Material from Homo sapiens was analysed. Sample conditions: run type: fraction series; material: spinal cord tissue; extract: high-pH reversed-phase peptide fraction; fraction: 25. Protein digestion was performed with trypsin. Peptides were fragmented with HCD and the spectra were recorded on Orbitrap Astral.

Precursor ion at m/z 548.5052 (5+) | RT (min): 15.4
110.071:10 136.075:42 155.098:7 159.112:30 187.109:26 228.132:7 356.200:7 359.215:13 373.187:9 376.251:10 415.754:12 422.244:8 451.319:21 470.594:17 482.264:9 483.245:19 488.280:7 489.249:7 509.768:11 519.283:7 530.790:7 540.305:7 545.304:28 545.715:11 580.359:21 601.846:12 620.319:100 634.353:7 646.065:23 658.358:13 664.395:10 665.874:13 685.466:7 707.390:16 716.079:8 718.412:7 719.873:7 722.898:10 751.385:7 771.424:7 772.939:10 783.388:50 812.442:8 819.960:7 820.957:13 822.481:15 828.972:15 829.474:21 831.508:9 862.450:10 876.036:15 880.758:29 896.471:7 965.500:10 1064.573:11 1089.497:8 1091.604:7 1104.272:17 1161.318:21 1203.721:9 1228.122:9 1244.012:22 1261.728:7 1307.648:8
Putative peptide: (tmtpro)-AEDYLSVVLNQLC(cam)VLHEK(tmtpro) (confidence 99%)
PTMs: a TMTpro tag on the N-terminus, carbamidomethylation on C13 and a TMTpro tag on K18 | Monoisotopic mass: 2737.4970 Da | Precursor mass error: -2.7 ppm | Explained intensity: 53% | Backbone bonds with an ion: 13 of 17 | Protein match: Albumin (ALB, P02768) | Residues: 473-490 | Observed mass: 2737.490 Da | Order not fixed by the main ion series: E2-D3, S6-V7, V8-L9, C13-V14
Interpreted peaks: 110.071 = immonium H, 136.075 = immonium Y, 159.112 = internal SV-CO, 187.109 = internal SV, 228.132 = internal LN, 359.215 = y3++, 373.187 = internal LC(cam)V, 376.251 = b1, 415.754 = y4++, 451.319 = y1, 482.264 = y9+++, 545.304 = y6++, 580.359 = y2, 601.846 = y7++, 620.319 = b3, 665.874 = y8++, 722.898 = y9++, 783.388 = b4, 819.960 = y11-H2O++, 828.972 = y11++, 829.474 = y11++ iso1, 896.471 = b5, 965.500 = b6-H2O, 1064.573 = b7-H2O